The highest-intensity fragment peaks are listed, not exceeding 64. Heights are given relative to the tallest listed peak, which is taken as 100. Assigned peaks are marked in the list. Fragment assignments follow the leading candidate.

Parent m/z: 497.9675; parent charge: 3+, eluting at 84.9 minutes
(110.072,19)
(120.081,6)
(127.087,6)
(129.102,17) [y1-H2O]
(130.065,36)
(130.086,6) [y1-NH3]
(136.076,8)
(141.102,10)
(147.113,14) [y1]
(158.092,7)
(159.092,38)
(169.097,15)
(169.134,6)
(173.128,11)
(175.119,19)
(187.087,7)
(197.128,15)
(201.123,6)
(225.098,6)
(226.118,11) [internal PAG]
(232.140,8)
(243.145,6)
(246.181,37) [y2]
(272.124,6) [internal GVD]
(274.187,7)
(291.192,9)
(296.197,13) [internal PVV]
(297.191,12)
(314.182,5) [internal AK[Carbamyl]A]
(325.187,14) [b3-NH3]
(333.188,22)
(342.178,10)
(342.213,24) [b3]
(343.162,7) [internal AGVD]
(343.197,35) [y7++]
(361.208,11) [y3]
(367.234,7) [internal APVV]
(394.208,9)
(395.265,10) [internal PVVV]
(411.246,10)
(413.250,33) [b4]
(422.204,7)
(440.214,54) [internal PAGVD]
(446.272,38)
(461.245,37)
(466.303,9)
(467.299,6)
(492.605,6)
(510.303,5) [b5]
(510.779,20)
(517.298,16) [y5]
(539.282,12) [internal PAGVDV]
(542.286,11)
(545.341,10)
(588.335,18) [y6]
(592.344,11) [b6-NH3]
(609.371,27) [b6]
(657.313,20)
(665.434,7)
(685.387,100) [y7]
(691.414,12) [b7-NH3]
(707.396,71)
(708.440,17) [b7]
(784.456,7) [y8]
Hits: {"VAK[Carbamyl]APVVVPAGVDVK": "toss-up", "[Carbamyl]-VAKAPVVVPAGVDVK": "long shot"}
Positional isomers that this scan does not fully resolve.

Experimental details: The digestion used trypsin. The mass spectrometer used was Q Exactive HF, with HCD as the fragmentation method.